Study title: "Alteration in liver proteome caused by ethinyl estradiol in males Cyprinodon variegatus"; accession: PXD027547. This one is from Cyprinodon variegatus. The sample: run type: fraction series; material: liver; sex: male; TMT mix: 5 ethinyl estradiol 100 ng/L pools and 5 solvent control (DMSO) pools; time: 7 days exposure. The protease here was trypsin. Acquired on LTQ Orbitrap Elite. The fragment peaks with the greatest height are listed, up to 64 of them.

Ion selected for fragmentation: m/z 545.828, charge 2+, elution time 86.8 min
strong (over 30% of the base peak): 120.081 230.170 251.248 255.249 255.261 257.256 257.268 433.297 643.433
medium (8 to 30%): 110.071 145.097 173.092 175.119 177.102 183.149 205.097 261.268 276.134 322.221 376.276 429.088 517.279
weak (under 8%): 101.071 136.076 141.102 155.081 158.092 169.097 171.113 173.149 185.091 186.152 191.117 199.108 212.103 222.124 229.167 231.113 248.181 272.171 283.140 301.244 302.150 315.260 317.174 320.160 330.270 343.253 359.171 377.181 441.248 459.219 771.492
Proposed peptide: TAFGAPIGK[TMT6plex]
Certainty: 0.99
PTMs: a TMT 6/10/11-plex tag on K9
Molecular formula: C48[13C]4H84N11[15N]O13
Calculated monoisotopic mass: 1089.6385 Da
Explained intensity: 41%
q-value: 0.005
Measured neutral mass: 1089.641 Da
Peak annotations: 120.08 is immonium F, 145.10 is a2, 155.08 is b2-H2O, 173.09 is b2, 230.17 is whole tag, 276.13 is int. AFG, 302.15 is b3-H2O, 320.16 is b3, 322.22 is y4(2+), 359.17 is b4-H2O, 376.28 is y1, 377.18 is b4, 433.30 is y2, 643.43 is y4, 771.49 is y6